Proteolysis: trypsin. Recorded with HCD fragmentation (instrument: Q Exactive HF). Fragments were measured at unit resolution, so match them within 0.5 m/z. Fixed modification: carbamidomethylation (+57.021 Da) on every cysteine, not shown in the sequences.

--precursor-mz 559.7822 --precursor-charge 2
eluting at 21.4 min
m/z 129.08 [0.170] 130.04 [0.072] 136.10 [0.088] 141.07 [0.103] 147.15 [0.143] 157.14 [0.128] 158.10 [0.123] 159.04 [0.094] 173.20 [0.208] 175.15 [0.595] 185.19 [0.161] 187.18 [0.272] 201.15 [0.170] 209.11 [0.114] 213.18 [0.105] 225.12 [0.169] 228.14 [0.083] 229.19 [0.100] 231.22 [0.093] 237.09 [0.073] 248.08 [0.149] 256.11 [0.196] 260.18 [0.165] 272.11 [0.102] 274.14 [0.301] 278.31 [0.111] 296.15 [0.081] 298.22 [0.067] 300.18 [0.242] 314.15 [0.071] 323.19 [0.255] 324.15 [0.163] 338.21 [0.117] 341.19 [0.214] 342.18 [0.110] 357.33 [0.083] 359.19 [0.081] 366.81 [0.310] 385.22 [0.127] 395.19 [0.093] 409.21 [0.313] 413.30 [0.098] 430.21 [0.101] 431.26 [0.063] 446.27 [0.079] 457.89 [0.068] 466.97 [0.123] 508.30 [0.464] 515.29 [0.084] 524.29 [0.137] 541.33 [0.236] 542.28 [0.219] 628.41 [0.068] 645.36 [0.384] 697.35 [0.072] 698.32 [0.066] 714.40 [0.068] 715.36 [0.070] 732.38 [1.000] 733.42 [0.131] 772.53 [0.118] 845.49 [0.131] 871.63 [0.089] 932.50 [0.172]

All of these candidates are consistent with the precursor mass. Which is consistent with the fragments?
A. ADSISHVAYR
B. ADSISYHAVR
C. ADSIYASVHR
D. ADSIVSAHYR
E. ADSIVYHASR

A - ADSISHVAYR. Matched ions (b and y): 14 for A, 11 for B, 9 for C, 10 for D and 9 for E.

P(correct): 99%
Explained peaks: [(136.10, "imm. Y"), (157.14, "y1-H2O"), (175.15, "y1"), (187.18, "b2"), (256.11, "b3-H2O"), (274.14, "b3"), (323.19, "y5²⁺"), (338.21, "y2"), (359.19, "a4"), (366.81, "y6²⁺"), (409.21, "y3"), (446.27, "a5"), (457.89, "y8-H2O²⁺"), (466.97, "y8²⁺"), (508.30, "y4"), (524.29, "y9²⁺"), (628.41, "y5-NH3"), (645.36, "y5"), (714.40, "y6-H2O"), (715.36, "y6-NH3"), (732.38, "y6"), (733.42, "y6+i"), (845.49, "y7"), (932.50, "y8")]